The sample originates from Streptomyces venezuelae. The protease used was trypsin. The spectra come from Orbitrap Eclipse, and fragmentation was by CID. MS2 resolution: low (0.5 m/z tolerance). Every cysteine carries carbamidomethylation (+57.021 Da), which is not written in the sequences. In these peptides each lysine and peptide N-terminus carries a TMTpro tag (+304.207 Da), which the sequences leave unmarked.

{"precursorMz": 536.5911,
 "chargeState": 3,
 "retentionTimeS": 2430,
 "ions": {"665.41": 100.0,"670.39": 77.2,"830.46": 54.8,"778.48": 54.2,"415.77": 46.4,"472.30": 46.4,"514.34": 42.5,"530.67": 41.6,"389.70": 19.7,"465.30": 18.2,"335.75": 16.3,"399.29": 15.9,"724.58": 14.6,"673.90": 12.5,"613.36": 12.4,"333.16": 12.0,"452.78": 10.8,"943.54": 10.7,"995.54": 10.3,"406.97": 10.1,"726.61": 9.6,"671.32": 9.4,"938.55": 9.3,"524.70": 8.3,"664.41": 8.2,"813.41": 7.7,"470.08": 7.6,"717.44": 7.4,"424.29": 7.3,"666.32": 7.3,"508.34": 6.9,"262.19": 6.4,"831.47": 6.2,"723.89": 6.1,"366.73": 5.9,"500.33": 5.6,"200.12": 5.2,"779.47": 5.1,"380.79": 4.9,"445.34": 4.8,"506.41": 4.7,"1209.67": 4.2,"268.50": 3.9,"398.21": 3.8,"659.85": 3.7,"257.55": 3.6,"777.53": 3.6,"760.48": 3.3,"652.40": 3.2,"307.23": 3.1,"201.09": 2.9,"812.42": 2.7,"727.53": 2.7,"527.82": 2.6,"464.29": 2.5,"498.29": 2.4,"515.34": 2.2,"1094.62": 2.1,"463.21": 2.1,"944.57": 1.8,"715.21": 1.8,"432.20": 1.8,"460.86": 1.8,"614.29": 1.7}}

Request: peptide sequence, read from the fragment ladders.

Precursor neutral mass is 1606.751 Da (m/z 536.5911, charge state 3+).

y series, C-terminal residue first, counted from water plus a proton (19.018):
y2 262.19: +243.17 = a gap, perhaps D + Q, or E + N, or G + W, or R + S
y3 399.29: +137.10 = H
y4 514.34: +115.05 = D
y5 613.36: +99.02 = V
y6 670.39: +57.03 = G
y7 830.46: +160.07 = C(+57.02)
y8 943.54: +113.08 = L/I
Beyond the last y ion, up to the whole peptide (MH+): 664.22 = a gap (residues unknown)

Start at 1.007 (a proton) and follow the b series from the N-terminus:
b1 465.30: +464.29 = C(+57.02) with the terminal +304.21
b3 665.41: +200.11 = a gap, perhaps A + E, or L/I + S, or T + V
b4 778.48: +113.07 = L/I
b5 938.55: +160.07 = C(+57.02)
b6 995.54: +56.99 = G
b7 1094.62: +99.08 = V
b8 1209.67: +115.05 = D
Gap from the last b ion to MH+ - H2O: 380.08 = a gap (residues unknown)

Putting the steps together: C[gap 200.11]LCGVDH[gap 243.17]. This is not a full sequence. L is written for L/I.

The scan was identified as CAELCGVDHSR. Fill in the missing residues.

- AE: calculated 200.080, observed 200.11
- SR: calculated 243.133, observed 243.17
Total: 1606.752 Da calculated, 1606.751 Da from the precursor.

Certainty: 0.99
Ion assignments: 262.19 = y2 +SR, 399.29 = y3 +H, 514.34 = y4 +D, 613.36 = y5 +V, 307.23 = y5++, 670.39 = y6 +G, 335.75 = y6++, 830.46 = y7 +C, 415.77 = y7++, 943.54 = y8 +L, 472.30 = y8++, 465.30 = b1 +C, 665.41 = b3 +AE, 333.16 = b3++, 778.48 = b4 +L, 389.70 = b4++, 938.55 = b5 +C, 995.54 = b6 +G, 498.29 = b6++, 1094.62 = b7 +V, 1209.67 = b8 +D, 673.90 = b9++ +H, 717.44 = b10++ +S, 652.40 = y6-H2O, 812.42 = y7-H2O, 813.41 = y7-NH3, 406.97 = y7-H2O++, 527.82 = y9-H2O++, 760.48 = b4-H2O, 508.34 = a2, 530.67 = p-H2O+++, 515.34 = y4 isotope, 614.29 = y5 isotope, 666.32 = b3 isotope, 671.32 = y6 isotope, 779.47 = b4 isotope, 831.47 = y7 isotope, 944.57 = y8 isotope